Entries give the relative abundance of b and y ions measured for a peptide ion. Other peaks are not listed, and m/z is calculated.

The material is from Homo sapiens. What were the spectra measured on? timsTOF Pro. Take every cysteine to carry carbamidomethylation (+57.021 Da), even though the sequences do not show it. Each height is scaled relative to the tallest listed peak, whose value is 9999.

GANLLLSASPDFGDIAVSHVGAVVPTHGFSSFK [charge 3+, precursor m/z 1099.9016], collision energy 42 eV
[
- {356.193, 2181} b4
- {469.277, 6327} b5
- {553.785, 4467} y10^2
- {582.361, 6171} b6
- {669.393, 4733} b7
- {672.335, 4467} y6
- {740.430, 7553} b8
- {809.394, 2873} y7
- {827.462, 1543} b9
- {913.981, 3510} y18^2
- {933.473, 479} b19^2
- {970.523, 5263} y19^2
- {1007.495, 2873} y9
- {1047.037, 5903} b22^2
- {1096.571, 6118} b23^2
- {1130.081, 4575} y22^2
- {1236.121, 5585} y24^2
- {1243.632, 585} b13
- {1245.155, 479} b26^2
- {1279.637, 3935} y25^2
- {1315.156, 5532} y26^2
- {1333.690, 4362} y13
- {1358.659, 2127} b14
- {1358.672, 4946} y27^2
- {1415.214, 6860} y28^2
- {1415.730, 4733} b29^2
- {1471.743, 9999} b15
]

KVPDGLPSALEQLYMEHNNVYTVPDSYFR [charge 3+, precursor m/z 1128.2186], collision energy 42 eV
[
- {574.275, 7768} y9^2
- {610.356, 5000} b6
- {784.362, 8232} y6
- {794.441, 6459} b8
- {984.479, 8920} y8
- {1012.001, 5385} b18^2
- {1138.526, 4692} y18^2
- {1147.542, 846} y9
- {1360.653, 9999} y11
- {1474.696, 3769} y12
- {1578.243, 5463} y27^2
]

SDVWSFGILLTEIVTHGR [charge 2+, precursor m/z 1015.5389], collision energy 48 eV
[
- {302.135, 5180} b3
- {470.247, 6362} y4
- {488.214, 7182} b4
- {569.315, 7817} y5
- {575.246, 7001} b5
- {722.314, 9999} b6
- {779.336, 3728} b7
- {811.442, 4819} y7
- {892.420, 7636} b8
- {912.490, 8817} y8
- {1005.504, 5727} b9
- {1025.574, 3274} y9
- {1138.658, 2636} y10
- {1251.742, 2091} y11
]

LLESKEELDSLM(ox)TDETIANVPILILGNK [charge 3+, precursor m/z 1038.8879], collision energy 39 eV
[
- {318.177, 6742} y3
- {431.261, 6567} y4
- {540.842, 6337} y10^2
- {544.345, 4069} y5
- {571.345, 4768} b5
- {632.903, 5175} y12^2
- {657.429, 6220} y6
- {683.427, 5932} y13^2
- {700.388, 3081} b6
- {702.850, 4419} b12^2
- {753.374, 8778} b13^2
- {770.513, 3022} y7
- {810.887, 5698} b14^2
- {867.566, 9999} y8
- {875.409, 4650} b15^2
- {925.932, 6918} b16^2
- {942.514, 2093} b8
- {966.635, 5058} y9
- {982.474, 3430} b17^2
- {1017.993, 7792} b18^2
- {1057.541, 3257} b9
- {1075.015, 6044} b19^2
- {1080.678, 6625} y10
- {1087.075, 3952} y20^2
- {1124.549, 5873} b20^2
- {1144.573, 3896} b10
- {1151.715, 4128} y11
- {1257.657, 3257} b11
- {1264.799, 3371} y12
- {1399.243, 6567} b25^2
- {1404.693, 3720} b12
]

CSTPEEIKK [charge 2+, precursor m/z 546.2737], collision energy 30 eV
[
- {248.070, 5205} b2
- {349.118, 5683} b3
- {517.334, 9110} y4
- {646.377, 7465} y5
- {743.430, 9999} y6
- {844.477, 7192} y7
]

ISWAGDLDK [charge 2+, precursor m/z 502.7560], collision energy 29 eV
[
- {262.140, 7416} y2
- {375.224, 5615} y3
- {490.251, 3999} y4
- {547.272, 9999} y5
- {618.309, 7485} y6
- {630.288, 2193} b6
- {804.389, 5288} y7
- {891.421, 3999} y8
]